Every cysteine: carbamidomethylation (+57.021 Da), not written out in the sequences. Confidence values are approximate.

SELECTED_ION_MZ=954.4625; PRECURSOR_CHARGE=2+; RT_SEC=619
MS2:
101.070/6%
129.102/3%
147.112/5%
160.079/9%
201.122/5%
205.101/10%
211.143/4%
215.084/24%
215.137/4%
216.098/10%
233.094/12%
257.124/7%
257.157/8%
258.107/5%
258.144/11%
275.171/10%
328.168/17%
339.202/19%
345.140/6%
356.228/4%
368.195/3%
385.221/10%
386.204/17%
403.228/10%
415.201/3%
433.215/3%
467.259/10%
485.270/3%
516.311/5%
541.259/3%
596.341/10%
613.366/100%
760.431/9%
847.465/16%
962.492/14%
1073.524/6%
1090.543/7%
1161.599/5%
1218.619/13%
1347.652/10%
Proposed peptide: MTLSQEGAQDSFPLQQK [high]
Modified residues: none; Chemical formula: C81H130N22O29S; Monoisotopic mass: 1906.9095 Da; Backbone bonds with an ion: 14 of 16; Precursor neutral mass: 1906.910 Da
Fragment assignments: 147.112 -> y1, 275.171 -> y2, 403.228 -> y3, 516.311 -> y4, 613.366 -> y5, 760.431 -> y6, 847.465 -> y7, 962.492 -> y8, 1090.543 -> y9, 1161.599 -> y10, 1218.619 -> y11, 1347.652 -> y12, 233.094 -> b2, 433.215 -> b4, 129.102 -> y1-H2O, 258.144 -> y2-NH3, 385.221 -> y3-H2O, 386.204 -> y3-NH3, 596.341 -> y5-NH3, 1073.524 -> y9-NH3, 215.084 -> b2-H2O, 328.168 -> b3-H2O, 415.201 -> b4-H2O, 205.101 -> a2, 201.122 -> internal LS, 211.143 -> internal PL, 215.137 -> internal TL, 216.098 -> internal SQ, 257.124 -> internal QQ, 258.107 -> internal QE, 339.202 -> internal PLQ, 345.140 -> internal SQE, 467.259 -> internal PLQQ, 101.070 -> imm(Q)

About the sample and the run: Digested with trypsin. MS instrument: Orbitrap Fusion Lumos.